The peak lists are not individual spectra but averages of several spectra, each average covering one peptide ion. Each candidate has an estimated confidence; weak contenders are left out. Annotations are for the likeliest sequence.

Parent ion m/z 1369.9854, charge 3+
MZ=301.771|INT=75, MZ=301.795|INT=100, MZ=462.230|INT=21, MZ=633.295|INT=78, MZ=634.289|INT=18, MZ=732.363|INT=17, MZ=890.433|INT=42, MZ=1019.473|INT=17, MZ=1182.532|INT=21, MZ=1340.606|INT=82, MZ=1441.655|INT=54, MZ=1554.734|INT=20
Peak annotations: y13 = 1340.606, y6 = 633.295, y14 = 1441.655, y9 = 890.433, y4 = 462.230, y11 = 1182.532, y15 = 1554.734, y6 13C = 634.289, y7 = 732.363, y10 = 1019.473
Possible identities:
1. AEAGITGTWYN[Deamidated]QLGSTFIVTAGADGALTGTYESAVGNAESR	about even

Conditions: Species sampled: Escherichia coli. Note that fragmentation was by HCD.